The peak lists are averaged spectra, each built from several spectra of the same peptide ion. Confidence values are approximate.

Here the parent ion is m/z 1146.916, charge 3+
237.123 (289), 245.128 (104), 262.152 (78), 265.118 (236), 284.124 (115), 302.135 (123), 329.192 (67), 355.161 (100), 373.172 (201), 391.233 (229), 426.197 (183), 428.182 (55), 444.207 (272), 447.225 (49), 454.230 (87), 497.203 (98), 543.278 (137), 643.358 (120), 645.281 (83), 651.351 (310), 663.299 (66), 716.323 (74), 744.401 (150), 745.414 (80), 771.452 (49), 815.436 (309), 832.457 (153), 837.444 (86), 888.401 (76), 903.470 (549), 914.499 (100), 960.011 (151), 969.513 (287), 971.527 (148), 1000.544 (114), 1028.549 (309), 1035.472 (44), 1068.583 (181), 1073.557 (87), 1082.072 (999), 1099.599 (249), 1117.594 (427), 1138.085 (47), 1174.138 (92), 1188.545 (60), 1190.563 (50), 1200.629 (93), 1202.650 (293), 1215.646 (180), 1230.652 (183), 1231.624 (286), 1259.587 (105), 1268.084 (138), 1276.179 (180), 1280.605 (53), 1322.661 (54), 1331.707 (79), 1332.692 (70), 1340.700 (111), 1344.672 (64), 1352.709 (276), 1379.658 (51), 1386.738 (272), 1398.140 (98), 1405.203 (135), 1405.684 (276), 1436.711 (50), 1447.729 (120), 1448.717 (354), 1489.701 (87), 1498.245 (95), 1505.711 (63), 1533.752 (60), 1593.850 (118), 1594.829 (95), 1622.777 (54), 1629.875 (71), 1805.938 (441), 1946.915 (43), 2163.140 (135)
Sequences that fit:
  ATEAAVSEEFGLAPFLPDQIHFVHSQELLSR 0.90
Mods: none; Elemental formula: C156H236N40O48; Bond coverage: 21 of 30
Identified fragments:
y(2)-NH3	245.128
y(2)	262.152
b(3)-H2O	284.124
b(3)	302.135
b(4)-H2O	355.161
b(4)	373.172
b(5)-H2O	426.197
b(5)	444.207
EFGL internal	447.225
LPDQ internal	454.230
b(6)	543.278
y(6)	745.414
y(7)-NH3	815.436
y(7)	832.457
b(9)	888.401
y(15)(2+)	903.470
y(16)(2+)	960.011
y(8)	969.513
b(10)	1035.472
y(9)	1068.583
y(18)-NH3(2+)	1073.557
y(18)(2+)	1082.072
y(19)(2+)	1117.594
y(20)(2+)	1174.138
y(21)(2+)	1202.650
y(10)	1215.646
y(22)(2+)	1276.179
y(23)-H2O(2+)	1331.707
y(23)(2+)	1340.700
y(11)	1352.709
y(24)(2+)	1405.203
y(24)(2+) M+1	1405.684
y(25)(2+)	1448.717
y(13)	1593.850
y(13) M+1	1594.829
y(15)	1805.938
y(18)	2163.140

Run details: The sample was prepared from Escherichia coli. Note that fragmentation was by HCD.